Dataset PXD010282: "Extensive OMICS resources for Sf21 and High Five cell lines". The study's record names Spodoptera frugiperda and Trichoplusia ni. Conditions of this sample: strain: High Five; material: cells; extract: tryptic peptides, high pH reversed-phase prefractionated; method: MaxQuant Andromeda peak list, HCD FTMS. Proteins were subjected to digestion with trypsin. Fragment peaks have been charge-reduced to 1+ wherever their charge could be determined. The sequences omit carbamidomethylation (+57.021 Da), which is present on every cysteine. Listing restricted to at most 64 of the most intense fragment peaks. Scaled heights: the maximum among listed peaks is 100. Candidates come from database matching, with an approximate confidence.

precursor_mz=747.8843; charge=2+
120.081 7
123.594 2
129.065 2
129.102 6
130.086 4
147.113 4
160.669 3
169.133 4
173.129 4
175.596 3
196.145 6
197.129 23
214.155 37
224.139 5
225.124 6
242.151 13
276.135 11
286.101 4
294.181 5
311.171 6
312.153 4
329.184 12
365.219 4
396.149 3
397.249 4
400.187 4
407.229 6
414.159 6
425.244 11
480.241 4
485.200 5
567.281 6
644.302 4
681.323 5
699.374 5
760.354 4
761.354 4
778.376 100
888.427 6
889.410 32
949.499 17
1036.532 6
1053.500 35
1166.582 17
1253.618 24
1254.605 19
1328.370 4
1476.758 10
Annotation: 147.113 y1 +K, 294.181 y2 +F, 365.219 y3 +A, 480.241 y4 +D, 567.281 y5 +S, 681.323 y6 +N, 778.376 y7 +P, 1053.500 y9 +FQ, 1166.582 y10 +L, 1253.618 y11 +S, 242.151 b2 +QL, 329.184 b3 +S, 129.102 y1-18, 130.086 y1-17, 760.354 y7-18, 761.354 y7-17, 888.427 y8-18, 889.410 y8-17, 224.139 b2-18, 225.124 b2-17, 311.171 b3-18, 312.153 b3-17, 425.244 b4-17, 214.155 a2, 276.135 int FQ, 485.200 int PNSDA, 120.081 imm F
Top candidate: QLSLFQPNSDAFK (confidence 0.99)
Formula: C68H103N17O21 | Theoretical neutral mass: 1493.7514 Da | Intensity explained: 73% | Precursor neutral mass: 1493.754 Da | Residues the ladder does not order: Q1-L2, F5-Q6